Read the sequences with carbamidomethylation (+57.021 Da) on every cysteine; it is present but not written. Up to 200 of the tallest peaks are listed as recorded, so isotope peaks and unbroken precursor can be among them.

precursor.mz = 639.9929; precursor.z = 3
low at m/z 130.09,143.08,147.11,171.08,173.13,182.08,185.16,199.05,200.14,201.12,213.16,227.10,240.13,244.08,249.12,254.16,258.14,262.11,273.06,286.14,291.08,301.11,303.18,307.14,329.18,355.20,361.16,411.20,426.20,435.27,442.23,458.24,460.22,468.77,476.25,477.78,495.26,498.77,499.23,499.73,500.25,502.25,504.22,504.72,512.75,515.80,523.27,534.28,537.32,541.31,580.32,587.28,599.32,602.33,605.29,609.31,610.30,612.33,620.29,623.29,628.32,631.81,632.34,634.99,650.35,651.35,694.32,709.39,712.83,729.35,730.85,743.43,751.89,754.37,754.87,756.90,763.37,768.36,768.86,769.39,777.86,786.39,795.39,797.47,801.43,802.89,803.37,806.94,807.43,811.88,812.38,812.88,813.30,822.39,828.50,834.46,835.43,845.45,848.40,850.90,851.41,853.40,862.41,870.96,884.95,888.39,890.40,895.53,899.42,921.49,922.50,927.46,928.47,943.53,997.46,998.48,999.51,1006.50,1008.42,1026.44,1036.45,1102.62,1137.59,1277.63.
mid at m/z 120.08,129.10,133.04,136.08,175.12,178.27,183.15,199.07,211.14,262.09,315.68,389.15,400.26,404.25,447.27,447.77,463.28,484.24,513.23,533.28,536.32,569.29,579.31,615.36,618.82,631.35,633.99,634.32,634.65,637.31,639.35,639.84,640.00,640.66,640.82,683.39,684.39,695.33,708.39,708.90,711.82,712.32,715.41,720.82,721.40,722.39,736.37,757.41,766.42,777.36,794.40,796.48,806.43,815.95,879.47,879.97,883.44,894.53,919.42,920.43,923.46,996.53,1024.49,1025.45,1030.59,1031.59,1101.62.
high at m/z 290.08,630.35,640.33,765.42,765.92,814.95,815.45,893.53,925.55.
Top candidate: CEVNGEKAHPLFTFLR
Conf.: secure
Modified residues: only the fixed ones | Elemental formula: C86H132N24O24S | Calculated mass: 1916.9567 Da | Cleavages seen: 13 of 15 | Precursor neutral mass: 1916.957 Da
Peak assignments: 120.08 immonium F, 133.04 a1, 175.12 y1, 183.15 internal PL-CO, 200.14 internal KA, 211.14 internal PL, 240.13 internal EK-H2O, 249.12 internal FT, 258.14 internal EK, 262.09 a2, 290.08 b2, 291.08 b2 13C, 301.11 internal NGE, 329.18 internal EKA, 361.16 a3, 389.15 b3, 435.27 y3, 447.27 y7^2, 447.77 y7^2 13C, 504.22 b9-H2O^2, 513.23 b9^2, 515.80 y8^2, 536.32 y4, 537.32 y4 13C, 615.36 y10^2, 633.99 precursor-H2O^3, 634.32 precursor-NH3^3, 634.65 precursor-NH3^3 13C, 634.99 precursor-NH3^3 13C2, 683.39 y5, 684.39 y5 13C, 708.39 y12^2, 708.90 y12^2 13C, 709.39 y12^2 13C2, 756.90 y13-NH3^2, 757.41 y13-NH3^2 13C, 765.42 y13^2, 765.92 y13^2 13C, 766.42 y13^2 13C2, 796.48 y6, 806.43 y14-NH3^2, 806.94 y14-NH3^2 13C, 814.95 y14^2, 815.45 y14^2 13C, 815.95 y14^2 13C2, 870.96 y15-NH3^2, 879.47 y15^2, 879.97 y15^2 13C, 888.39 b8, 893.53 y7, 894.53 y7 13C, 895.53 y7 13C2, 1008.42 b9-NH3, 1025.45 b9, 1030.59 y8, 1031.59 y8 13C, 1101.62 y9, 1102.62 y9 13C

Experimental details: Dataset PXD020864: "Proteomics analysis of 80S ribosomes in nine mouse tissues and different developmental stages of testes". Derived from Mus musculus. 80S monosomes isolated; proteins extracted in urea buffer, trypsin digested, desalted on tC18 Sep-Pak; nanoLC (Easy-nLC 1200, PepMap C18 trap and 25 cm analytical column) coupled to Orbitrap Fusion Lumos. The sample: material: kidney; time: adult; extract: 80S ribosome (monosome) proteins. enzyme=trypsin. Fragment spectra were generated by HCD and measured on Orbitrap Fusion Lumos.